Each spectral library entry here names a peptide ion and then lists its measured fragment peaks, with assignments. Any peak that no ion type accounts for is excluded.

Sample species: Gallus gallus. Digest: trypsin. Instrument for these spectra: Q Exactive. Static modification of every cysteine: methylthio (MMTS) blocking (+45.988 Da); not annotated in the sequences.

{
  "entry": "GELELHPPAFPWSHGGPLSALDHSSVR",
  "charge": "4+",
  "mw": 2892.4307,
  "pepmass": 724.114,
  "mz_values": [102.0553, 110.0717, 120.0815, 169.0964, 175.1178, 187.0750, 215.1388, 223.1546, 235.1203, 243.1322, 251.1480, 253.0949, 293.1582, 300.1549, 350.6725, 356.2198, 361.2184, 380.1937, 407.2121, 413.2170, 429.1978, 448.2517, 478.2472, 507.2548, 585.3109, 591.3181, 601.6348, 619.8212, 648.3397, 651.3458, 679.3405, 700.3389, 706.6925, 716.8672, 739.0391, 760.3849, 813.4224, 853.4218, 856.9142, 884.4518, 901.9482, 971.4933, 975.4819, 996.4830, 1041.0118, 1059.5283, 1084.5691, 1091.5525, 1108.0502, 1181.6208, 1295.6591],
  "intensity_values": [6.8, 71.6, 35.2, 9.0, 21.2, 22.6, 4.6, 5.1, 7.5, 9.9, 8.4, 4.3, 18.6, 15.1, 9.4, 3.7, 5.2, 3.8, 4.7, 12.2, 15.2, 23.1, 14.0, 7.4, 42.0, 10.3, 23.3, 6.5, 18.0, 23.7, 32.5, 29.9, 22.7, 30.3, 100.0, 16.9, 12.7, 6.8, 6.8, 14.7, 32.7, 23.7, 9.2, 7.9, 7.6, 19.7, 7.0, 24.1, 19.7, 10.9, 17.5],
  "ann": ["imm. E", "imm. H", "imm. F", "int. PA", "y1+", "b2+", "int. EL-CO", "int. LH-CO", "int. HP", "int. EL", "int. LH", "int. DH", "y5++", "b3+", "y6++", "int. LEL", "y3+", "int. ELH", "y7++", "int. PPAF", "b4+", "y4+", "y14+++", "y15+++", "y5+", "y11++", "y17+++", "y12++", "y13++", "a6+", "b6+", "y6+", "y20+++", "y14++", "y21+++", "y15++", "y7+", "y16++", "b16++", "y8+", "y17++", "y9+", "y18++", "b19-H2O++", "b20++", "y20++", "y10+", "b10+", "y21++", "y11+", "y13+"]
}
ID confidence: 0.99

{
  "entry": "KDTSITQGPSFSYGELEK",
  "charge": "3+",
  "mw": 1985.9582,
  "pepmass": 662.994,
  "mz_values": [120.0811, 136.0759, 147.1119, 258.1449, 276.1555, 300.1551, 545.2930, 575.3033, 578.7783, 628.3351, 738.3652, 813.4196, 825.4002, 831.4193, 928.4636, 972.4645, 997.4864, 1015.4943, 1059.5038, 1156.5397, 1213.5626],
  "intensity_values": [100.0, 57.7, 60.6, 19.4, 15.1, 18.4, 40.3, 49.1, 21.1, 28.5, 50.2, 21.6, 96.7, 35.3, 24.8, 49.0, 15.4, 12.1, 39.2, 29.9, 26.7],
  "ann": ["imm. F", "imm. Y", "y1+", "y2-H2O+", "y2+", "int. GEL", "b5+", "y5+", "y10++", "b6-H2O+", "y6+", "b8-H2O+", "y7+", "b8+", "b9+", "y8+", "b10-H2O+", "b10+", "y9+", "y10+", "y11+"]
}
ID confidence: 0.99

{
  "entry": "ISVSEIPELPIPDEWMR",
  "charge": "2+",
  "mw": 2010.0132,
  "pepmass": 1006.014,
  "mz_values": [104.0535, 173.1287, 175.1189, 201.1235, 211.1436, 217.0818, 256.1296, 274.1406, 282.1827, 298.1399, 300.1929, 312.1557, 316.1505, 330.1667, 403.1833, 492.2364, 498.2562, 516.2662, 621.2792, 833.3588, 1043.4972, 1156.5789, 1382.6766],
  "intensity_values": [1.1, 1.0, 5.6, 4.1, 1.3, 7.3, 2.0, 1.2, 5.1, 2.1, 2.3, 2.9, 2.4, 7.8, 8.8, 3.3, 15.4, 7.9, 8.2, 10.9, 29.4, 7.6, 100.0],
  "ann": ["imm. M", "a2+", "y1+", "b2+", "int. IP", "int. SE", "int. SVS-H2O", "int. SVS", "b3-H2O+", "int. VSE-H2O", "b3+", "int. SEI-H2O", "int. VSE", "int. SEI", "int. SVSE", "y3+", "b5-H2O+", "b5+", "y4+", "y6+", "y8+", "y9+", "y11+"]
}
ID confidence: 0.99